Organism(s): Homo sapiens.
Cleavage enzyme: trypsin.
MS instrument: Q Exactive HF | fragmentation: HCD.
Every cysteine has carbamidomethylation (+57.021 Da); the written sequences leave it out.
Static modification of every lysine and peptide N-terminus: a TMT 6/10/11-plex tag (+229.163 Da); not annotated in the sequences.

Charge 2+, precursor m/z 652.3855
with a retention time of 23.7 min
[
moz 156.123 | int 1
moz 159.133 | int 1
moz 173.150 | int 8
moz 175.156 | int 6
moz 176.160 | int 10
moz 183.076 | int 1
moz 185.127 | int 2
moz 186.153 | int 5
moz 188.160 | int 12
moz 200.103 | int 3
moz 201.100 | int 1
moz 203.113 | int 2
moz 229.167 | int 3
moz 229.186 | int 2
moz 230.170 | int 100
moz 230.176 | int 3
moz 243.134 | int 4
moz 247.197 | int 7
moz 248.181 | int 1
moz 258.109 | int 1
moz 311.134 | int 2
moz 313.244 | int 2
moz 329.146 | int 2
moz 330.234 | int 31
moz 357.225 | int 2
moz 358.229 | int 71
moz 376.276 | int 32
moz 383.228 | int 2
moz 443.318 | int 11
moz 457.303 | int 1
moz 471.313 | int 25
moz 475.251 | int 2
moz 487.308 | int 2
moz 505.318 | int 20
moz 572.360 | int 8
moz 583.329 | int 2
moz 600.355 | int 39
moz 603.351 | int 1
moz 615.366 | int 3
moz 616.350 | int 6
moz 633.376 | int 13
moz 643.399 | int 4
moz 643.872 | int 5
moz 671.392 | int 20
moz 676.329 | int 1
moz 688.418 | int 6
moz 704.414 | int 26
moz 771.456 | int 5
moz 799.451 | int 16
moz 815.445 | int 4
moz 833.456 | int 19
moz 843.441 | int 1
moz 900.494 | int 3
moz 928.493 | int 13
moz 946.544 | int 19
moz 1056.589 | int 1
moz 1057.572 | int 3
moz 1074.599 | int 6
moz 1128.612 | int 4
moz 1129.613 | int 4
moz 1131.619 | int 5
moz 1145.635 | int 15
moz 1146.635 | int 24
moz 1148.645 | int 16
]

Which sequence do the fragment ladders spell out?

The precursor ion at m/z 652.3855 carries charge 2+, so its neutral mass is 1302.756 Da.

y series (read from the C-terminus; start 19.018, water plus a proton):
y1 376.276: +357.258 = K(+229.16)
y2 505.318: +129.042 = E
y3 633.376: +128.058 = Q
y4 704.414: +71.038 = A
y5 833.456: +129.042 = E
y6 946.544: +113.088 = L/I
Going from the last y ion to the whole peptide (MH+): 357.22 = Q with the terminal +229.16

b series, read from the N-terminus, beginning at a proton (1.007):
b1 358.229: +357.222 = Q with the terminal +229.16
b2 471.313: +113.084 = L/I
b3 600.355: +129.042 = E
b4 671.392: +71.037 = A
b5 799.451: +128.059 = Q
b6 928.493: +129.042 = E
What remains between the final b ion and the whole peptide (MH+, less water)? 357.26 = K(+229.16)

The matching peptide is QIEAQEK; 1302.755 Da is its calculated mass. The mass differences alone cannot distinguish L from I.

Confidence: confident, 99%
Peaks accounted for: 230.170 -> intact tag, 358.229 -> b1, 600.355 -> b3, 376.276 -> y1, 330.234 -> a1, 704.414 -> y4, 471.313 -> b2, 671.392 -> b4, 505.318 -> y2, 946.544 -> y6, 833.456 -> y5, 799.451 -> b5, 633.376 -> y3, 928.493 -> b6, 443.318 -> a2, 572.360 -> a3, 616.350 -> y3-NH3, 771.456 -> a5, 643.872 -> precursor-NH3++, 243.134 -> int. IE, 815.445 -> y5-H2O, 643.399 -> a4, 200.103 -> int. AQ, 615.366 -> y3-H2O, 900.494 -> a6, 487.308 -> y2-H2O, 329.146 -> int. EAQ, 311.134 -> int. EAQ-H2O, 583.329 -> b3-NH3, 258.109 -> int. QE